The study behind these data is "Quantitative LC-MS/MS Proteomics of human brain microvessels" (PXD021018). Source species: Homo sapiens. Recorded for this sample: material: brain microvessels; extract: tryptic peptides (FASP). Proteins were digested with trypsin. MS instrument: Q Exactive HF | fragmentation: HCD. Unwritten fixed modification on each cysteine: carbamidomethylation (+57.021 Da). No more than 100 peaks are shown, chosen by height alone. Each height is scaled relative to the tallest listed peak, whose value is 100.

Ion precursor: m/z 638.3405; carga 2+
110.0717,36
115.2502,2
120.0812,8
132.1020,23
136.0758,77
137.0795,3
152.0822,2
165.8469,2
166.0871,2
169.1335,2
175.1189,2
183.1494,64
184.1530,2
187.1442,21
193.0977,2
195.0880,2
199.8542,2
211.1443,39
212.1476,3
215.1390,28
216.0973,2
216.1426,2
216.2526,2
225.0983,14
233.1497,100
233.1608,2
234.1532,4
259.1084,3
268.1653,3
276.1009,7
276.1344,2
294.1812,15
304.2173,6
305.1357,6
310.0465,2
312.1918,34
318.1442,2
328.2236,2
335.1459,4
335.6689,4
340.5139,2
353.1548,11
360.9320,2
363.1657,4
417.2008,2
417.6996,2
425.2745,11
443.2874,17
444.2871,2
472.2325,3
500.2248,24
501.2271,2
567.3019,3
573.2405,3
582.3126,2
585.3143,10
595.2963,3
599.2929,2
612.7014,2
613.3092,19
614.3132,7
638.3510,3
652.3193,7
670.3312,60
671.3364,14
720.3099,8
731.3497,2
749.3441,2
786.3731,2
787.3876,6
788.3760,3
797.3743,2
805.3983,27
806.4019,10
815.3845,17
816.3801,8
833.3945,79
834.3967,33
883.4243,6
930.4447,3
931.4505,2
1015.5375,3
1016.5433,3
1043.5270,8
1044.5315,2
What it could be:
1. HSQFIGYPITL (75%)
2. HSQFLGYPITL (25%)
Ions assigned, assuming the first:
132.1020	y1
233.1497	y2
443.2874	y4
225.0983	b2
353.1548	b3
500.2248	b4
613.3092	b5
670.3312	b6
335.6689	b6++
833.3945	b7
417.2008	b7++
930.4447	b8
1043.5270	b9
215.1390	y2-H2O
328.2236	y3-H2O
425.2745	y4-H2O
335.1459	b3-H2O
595.2963	b5-H2O
652.3193	b6-H2O
815.3845	b7-H2O
472.2325	a4
585.3143	a5
805.3983	a7
1015.5375	a9
183.1494	PI-CO internal
211.1443	PI internal
216.0973	SQ internal
276.1344	QF internal
294.1812	PIT-H2O internal
312.1918	PIT internal
318.1442	GYP internal
363.1657	SQF internal
110.0717	immonium H
120.0812	immonium F
136.0758	immonium Y
137.0795	immonium Y isotope
184.1530	PI-CO internal isotope
212.1476	PI internal isotope
216.1426	y2-H2O isotope
234.1532	y2 isotope
417.6996	b7++ isotope
444.2871	y4 isotope
501.2271	b4 isotope
614.3132	b5 isotope
671.3364	b6 isotope
806.4019	a7 isotope
834.3967	b7 isotope
931.4505	b8 isotope
1016.5433	a9 isotope
1044.5315	b9 isotope